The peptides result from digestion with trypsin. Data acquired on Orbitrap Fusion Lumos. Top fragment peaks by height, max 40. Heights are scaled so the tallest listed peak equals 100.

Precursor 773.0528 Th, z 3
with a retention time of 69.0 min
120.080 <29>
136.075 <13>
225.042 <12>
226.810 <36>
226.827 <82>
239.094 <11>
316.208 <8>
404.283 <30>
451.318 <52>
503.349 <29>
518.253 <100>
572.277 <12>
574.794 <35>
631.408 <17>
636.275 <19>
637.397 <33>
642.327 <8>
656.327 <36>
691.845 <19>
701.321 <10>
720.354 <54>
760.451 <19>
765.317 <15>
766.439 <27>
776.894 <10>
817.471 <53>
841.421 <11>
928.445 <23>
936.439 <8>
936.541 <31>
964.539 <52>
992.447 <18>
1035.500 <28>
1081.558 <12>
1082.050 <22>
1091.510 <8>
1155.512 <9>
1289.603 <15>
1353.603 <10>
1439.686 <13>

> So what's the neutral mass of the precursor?
2316.137 Da, found by subtracting 1.00728 from the m/z and multiplying the difference by 3.

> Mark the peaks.
- 636.28: y6
- 765.32: y7
- 992.45: y10
- 1155.51: y11
- 1353.60: y13
- 404.28: b1
- 503.35: b2
- 631.41: b3
- 760.45: b4
- 817.47: b5
- 964.54: b6
- 572.28: y6-CH4SO
- 701.32: y7-CH4SO
- 928.45: y10-CH4SO
- 1091.51: y11-CH4SO
- 1289.60: y13-CH4SO
- 936.54: a6
- 120.08: immonium F
- 136.08: immonium Y

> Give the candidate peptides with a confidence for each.
(tmtpro)-VVQEGFPTYGGLEGGAM(ox)ER
How sure: 0.99